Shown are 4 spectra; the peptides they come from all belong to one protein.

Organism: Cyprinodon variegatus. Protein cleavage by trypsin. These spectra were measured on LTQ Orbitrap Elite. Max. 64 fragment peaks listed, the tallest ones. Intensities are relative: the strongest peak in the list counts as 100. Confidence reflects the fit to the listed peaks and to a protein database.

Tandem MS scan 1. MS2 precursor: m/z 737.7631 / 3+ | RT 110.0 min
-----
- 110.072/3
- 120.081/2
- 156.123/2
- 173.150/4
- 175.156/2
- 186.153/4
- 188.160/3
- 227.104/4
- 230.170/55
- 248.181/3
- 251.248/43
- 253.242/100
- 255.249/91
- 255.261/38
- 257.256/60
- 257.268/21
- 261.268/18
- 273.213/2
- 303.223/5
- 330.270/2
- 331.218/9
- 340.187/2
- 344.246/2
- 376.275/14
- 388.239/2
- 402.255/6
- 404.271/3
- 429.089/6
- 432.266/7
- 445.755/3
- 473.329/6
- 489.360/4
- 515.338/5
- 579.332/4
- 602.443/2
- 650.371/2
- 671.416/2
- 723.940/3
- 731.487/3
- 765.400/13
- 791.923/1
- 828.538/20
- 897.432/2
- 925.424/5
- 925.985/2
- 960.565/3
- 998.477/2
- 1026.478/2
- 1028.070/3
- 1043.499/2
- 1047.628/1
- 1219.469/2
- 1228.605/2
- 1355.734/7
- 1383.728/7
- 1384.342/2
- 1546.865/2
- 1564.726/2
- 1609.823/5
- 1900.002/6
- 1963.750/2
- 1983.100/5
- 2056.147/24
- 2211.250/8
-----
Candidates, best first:
1. (tmt)-TTFADC(cam)TK(tmt)PELLK(tmt): very strong, 99%
Fragment annotation:
376.275: y1
489.360: y2
602.443: y3
731.487: y4
828.538: y5
723.940: y8 2+
331.218: b1
432.266: b2
579.332: b3
650.371: b4
765.400: b5
925.424: b6
1026.478: b7
1383.728: b8
1609.823: b10
303.223: a1
404.271: a2
897.432: a6
998.477: a7
1355.734: a8
2211.250: p
120.081: immonium F
230.170: tag ion

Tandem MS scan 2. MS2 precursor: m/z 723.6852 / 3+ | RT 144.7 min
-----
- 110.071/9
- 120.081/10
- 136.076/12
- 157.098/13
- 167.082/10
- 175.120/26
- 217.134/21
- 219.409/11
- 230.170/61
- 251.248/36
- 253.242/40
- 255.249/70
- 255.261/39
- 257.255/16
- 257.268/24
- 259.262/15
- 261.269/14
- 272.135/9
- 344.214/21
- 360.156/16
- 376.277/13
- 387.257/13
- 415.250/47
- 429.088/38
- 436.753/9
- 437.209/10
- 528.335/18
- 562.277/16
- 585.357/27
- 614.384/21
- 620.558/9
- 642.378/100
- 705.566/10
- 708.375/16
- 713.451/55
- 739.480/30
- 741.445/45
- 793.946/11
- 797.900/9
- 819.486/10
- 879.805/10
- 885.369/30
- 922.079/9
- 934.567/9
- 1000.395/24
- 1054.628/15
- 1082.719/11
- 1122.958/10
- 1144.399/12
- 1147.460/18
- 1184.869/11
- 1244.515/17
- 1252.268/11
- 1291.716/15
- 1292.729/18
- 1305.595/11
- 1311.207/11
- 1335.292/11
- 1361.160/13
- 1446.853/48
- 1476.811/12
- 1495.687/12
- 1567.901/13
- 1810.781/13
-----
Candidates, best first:
1. (tmt)-NAIGGVPSPFDC(cam)YLC(cam)NR: very strong, 99%
Fragment annotation:
175.120: y1
562.277: y4
885.369: y6
1000.395: y7
1147.460: y8
1244.515: y9
344.214: b1
415.250: b2
528.335: b3
585.357: b4
642.378: b5
741.445: b6
272.135: y2-NH3
387.257: a2
614.384: a5
713.451: a6
360.156: internal-PFD
120.081: immonium F
136.076: immonium Y
230.170: tag ion

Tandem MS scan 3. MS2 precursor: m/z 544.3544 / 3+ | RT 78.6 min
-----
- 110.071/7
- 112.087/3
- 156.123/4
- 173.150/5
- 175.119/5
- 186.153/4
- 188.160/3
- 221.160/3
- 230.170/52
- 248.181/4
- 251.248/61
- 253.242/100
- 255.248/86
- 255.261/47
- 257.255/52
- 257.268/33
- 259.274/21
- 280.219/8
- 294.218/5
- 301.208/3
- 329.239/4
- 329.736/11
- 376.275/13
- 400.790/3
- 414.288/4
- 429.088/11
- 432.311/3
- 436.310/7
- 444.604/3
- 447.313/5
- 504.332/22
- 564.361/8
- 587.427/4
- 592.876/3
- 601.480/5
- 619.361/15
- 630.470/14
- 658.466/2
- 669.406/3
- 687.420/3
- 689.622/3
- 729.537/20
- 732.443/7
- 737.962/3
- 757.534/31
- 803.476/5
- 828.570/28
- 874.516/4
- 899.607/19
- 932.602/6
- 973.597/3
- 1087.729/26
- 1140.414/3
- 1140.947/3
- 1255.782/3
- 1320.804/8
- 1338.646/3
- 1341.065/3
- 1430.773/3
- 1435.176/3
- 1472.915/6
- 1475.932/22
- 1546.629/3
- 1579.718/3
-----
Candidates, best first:
1. (tmt)-K(tmt)AVAALDGAK(tmt): very strong, 99%
Fragment annotation:
376.275: y1
447.313: y2
504.332: y3
619.361: y4
732.443: y5
803.476: y6
874.516: y7
587.427: b1
294.218: b1 2+
658.466: b2
329.736: b2 2+
757.534: b3
828.570: b4
899.607: b5
564.361: b7 2+
592.876: b8 2+
1255.782: b9
630.470: a2
729.537: a3
230.170: tag ion

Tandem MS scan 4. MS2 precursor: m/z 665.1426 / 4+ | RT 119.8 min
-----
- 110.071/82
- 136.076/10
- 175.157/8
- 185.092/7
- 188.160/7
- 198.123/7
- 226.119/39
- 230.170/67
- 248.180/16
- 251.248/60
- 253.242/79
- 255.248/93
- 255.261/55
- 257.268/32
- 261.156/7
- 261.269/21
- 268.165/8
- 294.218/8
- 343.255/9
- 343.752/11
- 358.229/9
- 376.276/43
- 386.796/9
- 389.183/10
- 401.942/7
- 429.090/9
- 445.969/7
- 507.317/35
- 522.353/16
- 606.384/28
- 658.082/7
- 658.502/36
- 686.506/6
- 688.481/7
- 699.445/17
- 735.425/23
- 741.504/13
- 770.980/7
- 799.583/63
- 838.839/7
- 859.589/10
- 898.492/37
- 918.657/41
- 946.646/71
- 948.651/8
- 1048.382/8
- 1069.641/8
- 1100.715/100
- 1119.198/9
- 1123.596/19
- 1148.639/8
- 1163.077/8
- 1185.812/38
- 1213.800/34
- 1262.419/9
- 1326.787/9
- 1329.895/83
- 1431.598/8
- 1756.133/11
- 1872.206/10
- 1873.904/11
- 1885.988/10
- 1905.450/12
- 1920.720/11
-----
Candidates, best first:
1. (tmt)-K(tmt)VIFPGLPSHPQYEVMK(tmt): very strong, 99%
Fragment annotation:
376.276: y1
507.317: y2
606.384: y3
735.425: y4
898.492: y5
1123.596: y7
294.218: b1 2+
686.506: b2
343.752: b2 2+
799.583: b3
946.646: b4
522.353: b5 2+
1100.715: b6
1213.800: b7
699.445: b9 2+
658.502: a2
918.657: a4
1185.812: a7
185.092: internal-PS
198.123: internal-PQ-CO
226.119: internal-PQ
268.165: internal-PGL
389.183: internal-PQY
110.071: immonium H
136.076: immonium Y
230.170: tag ion

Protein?
Cystathionine gamma-lyase (A0A3Q2CUV2).

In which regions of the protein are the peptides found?
KAVAALDGAK (78-87), TTFADCTKPELLK (137-149), NAIGGVPSPFDCYLCNR (247-263), KVIFPGLPSHPQYEVMK (294-310).

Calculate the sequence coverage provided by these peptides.
57 of 408 amino acid residues (14%).